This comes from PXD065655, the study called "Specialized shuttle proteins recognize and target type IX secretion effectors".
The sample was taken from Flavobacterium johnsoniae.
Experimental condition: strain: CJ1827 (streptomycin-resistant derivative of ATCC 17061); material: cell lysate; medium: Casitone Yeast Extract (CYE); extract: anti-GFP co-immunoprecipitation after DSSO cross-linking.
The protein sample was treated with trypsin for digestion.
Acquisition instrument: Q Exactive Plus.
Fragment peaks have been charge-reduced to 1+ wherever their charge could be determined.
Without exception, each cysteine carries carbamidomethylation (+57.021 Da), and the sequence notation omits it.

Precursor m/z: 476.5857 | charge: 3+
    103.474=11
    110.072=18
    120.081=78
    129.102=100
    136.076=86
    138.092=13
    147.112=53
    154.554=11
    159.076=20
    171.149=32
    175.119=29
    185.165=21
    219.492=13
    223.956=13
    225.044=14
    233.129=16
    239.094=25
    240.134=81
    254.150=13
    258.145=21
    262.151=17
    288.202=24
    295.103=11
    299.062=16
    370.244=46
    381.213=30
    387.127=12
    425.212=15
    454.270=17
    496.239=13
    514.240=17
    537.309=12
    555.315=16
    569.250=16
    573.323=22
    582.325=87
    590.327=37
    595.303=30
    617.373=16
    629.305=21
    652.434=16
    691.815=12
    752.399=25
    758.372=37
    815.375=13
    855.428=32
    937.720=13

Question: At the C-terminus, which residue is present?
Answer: Lysine, symbol K.

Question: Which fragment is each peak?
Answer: 120.081 imm(F); 129.102 y1-H2O; 136.076 imm(Y); 147.112 y1; 381.213 y3; 454.270 b4-H2O; 496.239 y4; 555.315 b5-H2O; 573.323 b5; 595.303 y5; 758.372 y6; 855.428 y7

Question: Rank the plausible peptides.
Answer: KIETTPYVDSFK
Probability correct: 99%
Close rivals: none